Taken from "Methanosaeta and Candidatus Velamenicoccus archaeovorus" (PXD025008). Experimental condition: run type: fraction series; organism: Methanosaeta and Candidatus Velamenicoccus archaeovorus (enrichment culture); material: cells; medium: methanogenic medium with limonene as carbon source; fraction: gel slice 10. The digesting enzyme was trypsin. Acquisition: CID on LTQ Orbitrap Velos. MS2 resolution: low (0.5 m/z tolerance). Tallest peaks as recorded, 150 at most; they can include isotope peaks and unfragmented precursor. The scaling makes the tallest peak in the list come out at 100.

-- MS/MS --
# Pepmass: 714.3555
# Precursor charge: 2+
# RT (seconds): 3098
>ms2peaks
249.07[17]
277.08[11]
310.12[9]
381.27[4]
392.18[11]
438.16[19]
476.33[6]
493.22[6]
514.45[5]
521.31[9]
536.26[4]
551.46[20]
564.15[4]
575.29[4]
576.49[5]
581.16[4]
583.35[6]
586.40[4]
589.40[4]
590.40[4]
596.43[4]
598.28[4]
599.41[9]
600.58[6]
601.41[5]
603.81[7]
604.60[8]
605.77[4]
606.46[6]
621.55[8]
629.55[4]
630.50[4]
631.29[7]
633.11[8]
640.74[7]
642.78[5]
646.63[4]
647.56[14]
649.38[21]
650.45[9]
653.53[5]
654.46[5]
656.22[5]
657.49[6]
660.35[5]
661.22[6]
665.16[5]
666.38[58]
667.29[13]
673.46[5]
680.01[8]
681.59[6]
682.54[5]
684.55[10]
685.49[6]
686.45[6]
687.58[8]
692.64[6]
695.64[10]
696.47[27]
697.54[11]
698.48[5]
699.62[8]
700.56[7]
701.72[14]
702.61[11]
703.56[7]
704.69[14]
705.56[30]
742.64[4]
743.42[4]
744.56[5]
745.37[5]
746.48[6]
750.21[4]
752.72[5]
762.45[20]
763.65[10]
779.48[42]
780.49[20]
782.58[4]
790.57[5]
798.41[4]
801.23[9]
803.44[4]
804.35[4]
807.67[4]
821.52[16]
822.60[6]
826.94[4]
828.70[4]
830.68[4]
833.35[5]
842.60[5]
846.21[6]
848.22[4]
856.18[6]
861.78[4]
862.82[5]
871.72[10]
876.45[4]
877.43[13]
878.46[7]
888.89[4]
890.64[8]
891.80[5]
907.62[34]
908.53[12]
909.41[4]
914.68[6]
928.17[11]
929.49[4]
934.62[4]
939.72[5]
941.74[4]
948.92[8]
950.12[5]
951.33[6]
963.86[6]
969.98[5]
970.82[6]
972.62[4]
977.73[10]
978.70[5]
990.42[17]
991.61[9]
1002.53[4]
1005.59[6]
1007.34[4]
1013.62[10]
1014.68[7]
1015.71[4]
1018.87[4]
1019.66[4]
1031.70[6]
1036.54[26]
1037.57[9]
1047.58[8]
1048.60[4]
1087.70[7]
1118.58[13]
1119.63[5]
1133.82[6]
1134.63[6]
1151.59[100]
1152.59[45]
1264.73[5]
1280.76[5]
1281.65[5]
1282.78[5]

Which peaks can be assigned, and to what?
b(2) = 277.08; y(2) = 310.12; y(3) = 381.27; b(3) = 392.18; y(4) = 438.16; a(4) = 493.22; b(4) = 521.31; y(5) = 551.46; b(5)-H2O = 631.29; b(5) or y(6)-NH3 = 649.38; y(6) = 666.38; y(6) iso1 = 667.29; p-H2O(2+) = 705.56; b(6) = 762.45; y(7) = 779.48; y(7) iso1 = 780.49; b(7) = 877.43; b(7) iso1 = 878.46; y(8) = 907.62; y(8) iso1 = 908.53; b(8) = 990.42; b(8) iso1 = 991.61; y(9) = 1036.54; y(9) iso1 = 1037.57; b(9) = 1047.58; b(9) iso1 = 1048.60; b(10) = 1118.58; b(10) iso1 = 1119.63; y(10) = 1151.59; y(10) iso1 = 1152.59; b(11) = 1281.65

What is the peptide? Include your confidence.
- YLDEQIDLGAYK, 99%

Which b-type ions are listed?
b2, b3, b4, b6, b7, b8, b9, b10 and b11.

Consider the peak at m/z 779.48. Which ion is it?
The peak at m/z 779.48 is y(7): the last 7 residues (IDLGAYK), charge 1+.